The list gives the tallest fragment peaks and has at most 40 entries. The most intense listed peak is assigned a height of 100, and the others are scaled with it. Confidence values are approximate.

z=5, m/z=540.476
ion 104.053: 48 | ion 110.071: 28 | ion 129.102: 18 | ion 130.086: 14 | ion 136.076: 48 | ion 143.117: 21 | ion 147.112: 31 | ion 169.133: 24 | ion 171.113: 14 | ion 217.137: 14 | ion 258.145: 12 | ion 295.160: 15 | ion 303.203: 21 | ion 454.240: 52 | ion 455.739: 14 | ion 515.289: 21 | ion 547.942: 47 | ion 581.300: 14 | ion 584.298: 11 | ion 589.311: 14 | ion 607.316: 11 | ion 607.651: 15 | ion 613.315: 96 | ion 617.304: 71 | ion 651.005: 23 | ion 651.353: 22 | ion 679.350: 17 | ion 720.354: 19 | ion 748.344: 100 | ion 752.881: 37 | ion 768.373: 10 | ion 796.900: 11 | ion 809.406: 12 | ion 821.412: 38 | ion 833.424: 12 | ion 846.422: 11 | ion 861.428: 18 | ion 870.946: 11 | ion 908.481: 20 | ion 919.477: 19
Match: ARPEYMLPVHFYGRVEHTPDGVK
Est. probability: 99%
Formula: C123H184N34O33S | Calculated mass: 2697.3486 Da | Intensity explained: 76% | Taxon: Homo sapiens | Stretches of unproven order: A1-E4, H10-F11, G13-T18, P19-D20, G21-V22
Peaks accounted for: 147.112 -> y1 | 303.203 -> y3 | 515.289 -> y5 | 258.145 -> y5^2 | 679.350 -> y12^2 | 821.412 -> y14^2 | 547.942 -> y14^3 | 870.946 -> y15^2 | 919.477 -> y16^2 | 613.315 -> y16^3 | 651.005 -> y17^3 | 454.240 -> b4 | 617.304 -> b5 | 748.344 -> b6 | 861.428 -> b7 | 752.881 -> b12^2 | 129.102 -> y1-18 | 130.086 -> y1-17 | 589.311 -> y11-17^2 | 720.354 -> a6 | 104.053 -> imm. M | 110.071 -> imm. H | 136.076 -> imm. Y

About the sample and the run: Sample organism: Homo sapiens. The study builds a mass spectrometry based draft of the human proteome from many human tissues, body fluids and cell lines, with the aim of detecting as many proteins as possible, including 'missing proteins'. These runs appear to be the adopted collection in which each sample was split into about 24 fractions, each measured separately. The protease here was trypsin. Peptide fragmentation: HCD.